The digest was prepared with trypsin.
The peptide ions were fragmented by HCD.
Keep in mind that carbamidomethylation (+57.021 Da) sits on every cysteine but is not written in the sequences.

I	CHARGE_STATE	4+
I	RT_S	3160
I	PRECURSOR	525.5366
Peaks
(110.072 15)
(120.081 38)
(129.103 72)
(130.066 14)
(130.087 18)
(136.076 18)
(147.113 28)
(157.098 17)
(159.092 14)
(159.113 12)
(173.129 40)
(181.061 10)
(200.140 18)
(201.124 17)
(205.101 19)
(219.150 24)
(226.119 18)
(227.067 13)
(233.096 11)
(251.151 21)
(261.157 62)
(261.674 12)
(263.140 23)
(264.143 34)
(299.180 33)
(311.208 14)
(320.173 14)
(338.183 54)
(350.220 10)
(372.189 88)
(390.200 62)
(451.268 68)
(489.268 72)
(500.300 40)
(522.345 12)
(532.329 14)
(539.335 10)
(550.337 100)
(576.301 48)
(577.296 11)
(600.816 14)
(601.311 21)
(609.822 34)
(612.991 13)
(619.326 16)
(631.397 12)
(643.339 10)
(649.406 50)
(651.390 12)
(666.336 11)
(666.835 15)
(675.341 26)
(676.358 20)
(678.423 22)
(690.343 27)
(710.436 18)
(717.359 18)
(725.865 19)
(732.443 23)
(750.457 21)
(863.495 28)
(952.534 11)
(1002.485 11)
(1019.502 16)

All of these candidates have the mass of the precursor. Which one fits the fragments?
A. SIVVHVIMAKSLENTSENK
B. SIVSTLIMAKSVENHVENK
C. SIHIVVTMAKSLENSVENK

C, that is, SIHIVVTMAKSLENSVENK. Matching b and y ions: 4 for A, 5 for B and 17 for C.

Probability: 0.99
Fragment ions: 110.072 imm H; 129.103 y1-H2O+; 130.087 y1-NH3+; 147.113 y1+; 173.129 a2+; 200.140 int. AK; 201.124 b2+; 205.101 int. TM-CO; 233.096 int. TM; 251.151 int. IH; 261.157 y2+; 320.173 b3-H2O+; 338.183 b3+; 350.220 int. HIV; 372.189 y3-H2O+; 390.200 y3+; 451.268 b4+; 489.268 y4+; 522.345 a5+; 532.329 b5-H2O+; 550.337 b5+; 576.301 y5+; 600.816 y11-H2O++; 601.311 y11-NH3++; 609.822 y11++; 631.397 b6-H2O+; 649.406 b6+; 666.336 y12-H2O++; 666.835 y12-NH3++; 675.341 y12++; 690.343 y6+; 717.359 y13-NH3++; 725.865 y13++; 732.443 b7-H2O+; 750.457 b7+; 952.534 b9+; 1002.485 y9-NH3+; 1019.502 y9+